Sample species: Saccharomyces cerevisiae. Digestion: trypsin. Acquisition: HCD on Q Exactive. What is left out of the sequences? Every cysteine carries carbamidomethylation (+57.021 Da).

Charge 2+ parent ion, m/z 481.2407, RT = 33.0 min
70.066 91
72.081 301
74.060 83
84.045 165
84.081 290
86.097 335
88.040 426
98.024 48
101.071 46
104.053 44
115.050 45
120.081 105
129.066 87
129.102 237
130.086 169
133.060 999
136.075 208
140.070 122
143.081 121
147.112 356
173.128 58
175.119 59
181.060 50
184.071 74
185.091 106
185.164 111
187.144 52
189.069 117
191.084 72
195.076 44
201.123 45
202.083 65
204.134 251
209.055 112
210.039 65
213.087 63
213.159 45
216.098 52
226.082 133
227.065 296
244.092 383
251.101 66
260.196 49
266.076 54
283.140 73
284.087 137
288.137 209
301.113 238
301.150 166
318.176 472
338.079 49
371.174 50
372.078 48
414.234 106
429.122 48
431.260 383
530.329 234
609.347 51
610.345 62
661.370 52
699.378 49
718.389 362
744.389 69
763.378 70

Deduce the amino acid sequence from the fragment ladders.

The precursor at m/z 481.2407 with charge 2+ has a neutral mass of 960.467 Da.

Series: y; read from: C-terminus; start: water plus a proton (19.018):
y1 147.112: +128.094 = K
y2 204.134: +57.022 = G
y3 318.176: +114.042 = N
y4 431.260: +113.084 = L/I
y5 530.329: +99.069 = V
y6 661.370: +131.041 = M
y7 718.389: +57.019 = G
The last y ion falls 243.09 short of MH+, which corresponds to possibly D + Q, or E + N, or G + W

The b series is read from the N-terminus and starts from a proton (1.007):
b2 244.092: +243.085 = possibly D + Q, or E + N, or G + W
b3 301.113: +57.021 = G

Reading, N- to C-terminus: (243.085 Da)GMVLNGK (unresolved stretches are given as masses). Each L may be isoleucine.

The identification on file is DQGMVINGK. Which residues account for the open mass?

- DQ: calculated 243.086, observed 243.085
Whole peptide: calculated 960.470 Da, measured 960.467.

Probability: 0.99
Fragment assignments: 72.081 imm(V) | 84.045 imm(Q-NH3) | 84.081 imm(K-NH3) | 86.097 imm(L/I) | 88.040 a1 | 101.071 imm(Q) | 104.053 imm(M) | 129.102 y1-H2O | 130.086 y1-NH3 | 147.112 y1 | 185.164 internal VI-CO | 189.069 internal GM | 204.134 y2 | 213.159 internal VI | 216.098 a2 | 226.082 b2-H2O | 227.065 b2-NH3 | 244.092 b2 | 284.087 b3-NH3 | 288.137 internal GMV | 301.113 b3 | 301.150 y3-NH3 | 318.176 y3 | 414.234 y4-NH3 | 431.260 y4 | 530.329 y5 | 661.370 y6 | 718.389 y7